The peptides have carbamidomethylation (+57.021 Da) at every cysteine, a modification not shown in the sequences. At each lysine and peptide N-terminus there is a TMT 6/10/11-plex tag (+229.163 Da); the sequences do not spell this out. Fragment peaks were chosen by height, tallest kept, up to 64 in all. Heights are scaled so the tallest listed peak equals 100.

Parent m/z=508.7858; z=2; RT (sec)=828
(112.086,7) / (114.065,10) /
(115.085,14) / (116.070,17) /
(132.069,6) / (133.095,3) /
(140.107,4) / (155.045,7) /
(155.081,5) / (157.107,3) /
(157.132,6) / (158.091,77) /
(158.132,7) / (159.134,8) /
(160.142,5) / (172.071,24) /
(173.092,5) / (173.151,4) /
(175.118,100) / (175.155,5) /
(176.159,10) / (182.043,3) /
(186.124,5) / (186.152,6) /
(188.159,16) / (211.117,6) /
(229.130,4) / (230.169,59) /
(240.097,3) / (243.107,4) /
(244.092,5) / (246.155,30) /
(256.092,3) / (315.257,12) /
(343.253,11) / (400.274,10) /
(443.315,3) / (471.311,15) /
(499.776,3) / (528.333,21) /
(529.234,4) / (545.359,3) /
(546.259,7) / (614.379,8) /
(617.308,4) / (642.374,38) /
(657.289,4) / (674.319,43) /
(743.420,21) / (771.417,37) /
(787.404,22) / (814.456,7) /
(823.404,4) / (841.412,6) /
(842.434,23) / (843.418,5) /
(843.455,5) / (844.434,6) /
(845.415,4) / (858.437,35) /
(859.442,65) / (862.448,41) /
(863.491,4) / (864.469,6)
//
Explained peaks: 175.118 -> y1; 246.155 -> y2; 546.259 -> y5; 674.319 -> y7; 343.253 -> b1; 400.274 -> b2; 471.311 -> b3; 528.333 -> b4; 642.374 -> b5; 771.417 -> b6; 157.107 -> y1-H2O; 158.091 -> y1-NH3; 229.130 -> y2-NH3; 529.234 -> y5-NH3; 657.289 -> y7-NH3; 315.257 -> a1; 443.315 -> a3; 614.379 -> a5; 743.420 -> a6; 499.776 -> parent-H2O++; 172.071 -> internal GN; 243.107 -> internal AGN; 244.092 -> internal NE; 112.086 -> imm R-NH3; 230.169 -> intact tag
Possible sequences:
1. IGAGNEAR (99%)
Monoisotopic mass: 1015.5613 Da
Precursor mass error: -4.2 ppm
Bond coverage: 7 of 7
Precursor neutral mass: 1015.557 Da
Order not fixed by the main ion series: none

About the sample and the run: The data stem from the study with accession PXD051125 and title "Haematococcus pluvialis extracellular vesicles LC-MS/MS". Sample conditions: organism: Haematococcus pluvialis; material: extracellular vesicles from culture medium; treatment: high light (350 µmol/m2/s) and sodium acetate (45 mM) stress; extract: exosome protein extraction kit, tryptic peptides; method: TMT labelling, HPLC fractionation, LC-MS/MS. The protein sample was treated with trypsin for digestion.